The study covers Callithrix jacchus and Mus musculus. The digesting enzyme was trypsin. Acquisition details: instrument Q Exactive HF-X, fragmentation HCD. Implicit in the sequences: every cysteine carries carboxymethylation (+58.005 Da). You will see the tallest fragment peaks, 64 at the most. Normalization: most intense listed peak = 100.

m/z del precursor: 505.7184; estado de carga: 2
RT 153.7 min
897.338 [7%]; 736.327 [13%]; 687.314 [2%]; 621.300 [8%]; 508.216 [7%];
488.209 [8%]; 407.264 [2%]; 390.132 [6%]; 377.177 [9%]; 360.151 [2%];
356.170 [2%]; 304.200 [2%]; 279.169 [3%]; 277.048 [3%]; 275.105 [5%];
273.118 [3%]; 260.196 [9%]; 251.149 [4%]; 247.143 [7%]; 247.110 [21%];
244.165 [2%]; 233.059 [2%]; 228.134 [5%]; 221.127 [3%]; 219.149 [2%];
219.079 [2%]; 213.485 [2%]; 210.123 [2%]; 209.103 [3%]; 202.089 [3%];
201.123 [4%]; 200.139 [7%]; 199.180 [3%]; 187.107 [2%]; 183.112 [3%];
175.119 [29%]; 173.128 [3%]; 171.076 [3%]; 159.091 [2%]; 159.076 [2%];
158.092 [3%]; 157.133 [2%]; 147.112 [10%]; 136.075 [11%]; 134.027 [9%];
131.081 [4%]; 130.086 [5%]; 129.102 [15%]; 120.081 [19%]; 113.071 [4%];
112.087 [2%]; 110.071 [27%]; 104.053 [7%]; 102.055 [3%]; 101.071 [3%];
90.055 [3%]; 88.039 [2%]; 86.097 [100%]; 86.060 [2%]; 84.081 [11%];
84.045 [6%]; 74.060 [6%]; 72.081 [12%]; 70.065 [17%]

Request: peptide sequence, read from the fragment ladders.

The precursor ion (m/z 505.7184, charge 2+) has a neutral mass of 1009.422 Da.

From the C-terminus, the y series, with water plus one proton (19.018) as its origin:
y1 175.119: +156.101 = R
y3 377.177: +202.058 = a mass that would fit A + M, or D + S
y4 508.216: +131.039 = M
y5 621.300: +113.084 = L/I
y6 736.327: +115.027 = D
y7 897.338: +161.011 = C(+58.01)
Difference between MH+ and the last y ion: 113.09 = L/I

b series read N-terminus first; origin at a proton (1.007):
b2 275.105: +274.098 = a mass that would fit C(+58.01) + L/I
b3 390.132: +115.027 = D

Together the steps give LCDLM<gap 202.058>R, with each open stretch written as its mass. Read L as L or I.

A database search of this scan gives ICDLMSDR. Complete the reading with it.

202.058: SD, 202.059 by calculation
Whole peptide: calculated 1009.421 Da, measured 1009.422.

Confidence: 0.99
Explained peaks: 86.10 = L/I immonium, 88.04 = D immonium, 104.05 = M immonium, 112.09 = R-NH3 immonium, 158.09 = y(1)-NH3, 175.12 = y(1), 219.08 = internal MS, 247.11 = a(2), 273.12 = y(2)-NH3, 275.11 = b(2), 277.05 = internal CD, 360.15 = y(3)-NH3, 377.18 = y(3), 390.13 = b(3), 508.22 = y(4), 621.30 = y(5), 736.33 = y(6), 897.34 = y(7)